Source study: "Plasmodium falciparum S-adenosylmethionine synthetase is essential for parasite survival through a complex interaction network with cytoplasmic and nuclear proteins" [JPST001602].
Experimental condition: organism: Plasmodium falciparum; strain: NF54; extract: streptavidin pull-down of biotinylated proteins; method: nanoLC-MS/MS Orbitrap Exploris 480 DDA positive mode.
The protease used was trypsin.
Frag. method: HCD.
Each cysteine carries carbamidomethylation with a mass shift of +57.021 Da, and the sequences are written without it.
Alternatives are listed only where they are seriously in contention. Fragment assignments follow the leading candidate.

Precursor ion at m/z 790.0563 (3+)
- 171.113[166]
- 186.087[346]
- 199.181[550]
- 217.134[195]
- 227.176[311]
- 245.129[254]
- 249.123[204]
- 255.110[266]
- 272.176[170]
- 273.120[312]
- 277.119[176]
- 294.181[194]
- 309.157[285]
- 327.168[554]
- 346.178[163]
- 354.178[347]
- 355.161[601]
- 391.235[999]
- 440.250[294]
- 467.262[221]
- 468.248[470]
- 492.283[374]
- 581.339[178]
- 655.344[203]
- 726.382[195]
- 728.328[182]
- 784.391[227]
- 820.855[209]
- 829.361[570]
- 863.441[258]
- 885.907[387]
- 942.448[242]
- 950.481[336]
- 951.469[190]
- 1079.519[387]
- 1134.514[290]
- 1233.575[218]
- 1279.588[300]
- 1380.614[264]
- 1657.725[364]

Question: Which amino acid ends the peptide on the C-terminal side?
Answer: Residue: lysine (K).

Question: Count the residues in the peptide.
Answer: Its length is 21 residues.

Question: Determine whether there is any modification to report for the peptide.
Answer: Nope.

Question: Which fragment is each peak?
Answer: 186.09 -> b2, 199.18 -> internal IL-CO, 217.13 -> internal PF-CO, 227.18 -> internal IL, 245.13 -> internal PF, 249.12 -> internal FE-CO, 255.11 -> b3-H2O, 273.12 -> b3, 277.12 -> internal FE, 294.18 -> y2, 346.18 -> internal TPF, 354.18 -> b4-H2O, 355.16 -> b4-NH3, 391.24 -> y3, 467.26 -> b5-H2O, 468.25 -> b5-NH3, 492.28 -> y4, 655.34 -> y5, 726.38 -> y6, 728.33 -> y12++, 820.86 -> y14-NH3++, 829.36 -> y14++, 863.44 -> y7, 885.91 -> y15++, 942.45 -> y16++, 950.48 -> y8, 1079.52 -> y9, 1657.73 -> y14

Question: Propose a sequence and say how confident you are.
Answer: QGSVILISDDNFESHAYTPFK
Confidence: very high

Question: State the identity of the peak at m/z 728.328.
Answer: The ion y12++ accounts for m/z 728.328: the last 12 residues (DNFESHAYTPFK), charge 2+.

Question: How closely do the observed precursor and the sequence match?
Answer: Expected m/z 790.0534; deviation +3.7 ppm.